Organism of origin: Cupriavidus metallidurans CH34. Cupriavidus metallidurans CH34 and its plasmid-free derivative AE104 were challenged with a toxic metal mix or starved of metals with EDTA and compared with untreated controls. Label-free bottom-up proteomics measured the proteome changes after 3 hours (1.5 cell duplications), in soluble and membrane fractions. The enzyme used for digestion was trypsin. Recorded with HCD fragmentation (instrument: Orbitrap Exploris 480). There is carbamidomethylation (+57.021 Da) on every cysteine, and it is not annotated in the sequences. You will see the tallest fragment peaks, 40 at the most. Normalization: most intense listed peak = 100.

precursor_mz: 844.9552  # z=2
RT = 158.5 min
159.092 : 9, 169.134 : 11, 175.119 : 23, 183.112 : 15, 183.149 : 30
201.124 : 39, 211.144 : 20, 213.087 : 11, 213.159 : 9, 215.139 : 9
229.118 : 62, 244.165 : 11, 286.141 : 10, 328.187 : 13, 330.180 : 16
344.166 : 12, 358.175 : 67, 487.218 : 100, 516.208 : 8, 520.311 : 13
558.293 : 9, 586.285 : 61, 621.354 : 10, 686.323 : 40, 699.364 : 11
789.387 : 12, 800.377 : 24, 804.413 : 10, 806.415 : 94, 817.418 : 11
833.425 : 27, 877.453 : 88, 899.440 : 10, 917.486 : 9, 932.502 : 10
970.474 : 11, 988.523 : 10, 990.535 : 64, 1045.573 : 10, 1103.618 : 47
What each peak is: 175.119 y1 +R, 806.415 y8, 877.453 y9 +A, 990.535 y10 +I, 1103.618 y11 +L, 358.175 b3 +(-17.03)-QFV, 487.218 b4 +E, 586.285 b5 +V, 699.364 b6 +L, 789.387 y8-NH3, 330.180 a3, 558.293 a5, 201.124 int VE-CO, 213.159 int VL, 229.118 int VE, 328.187 int VEV
Call: (-17.03)-QFVEVLIAPSFSAAAR
Assignment confidence: good, 90%
Modified residues: cyclisation to pyroglutamate on the N-terminus | Molecular formula: C79H121N19O22 | Theoretical neutral mass: 1687.8934 Da | Precursor error: +1.5 ppm | Matched intensity: 68% | Bonds covered: 7 of 15 | From protein: Bifunctional purine biosynthesis protein PurH (purH, Q1LRB3) | Location: 334-349 | Residues the ladder does not order: Q1-V3, P9-A15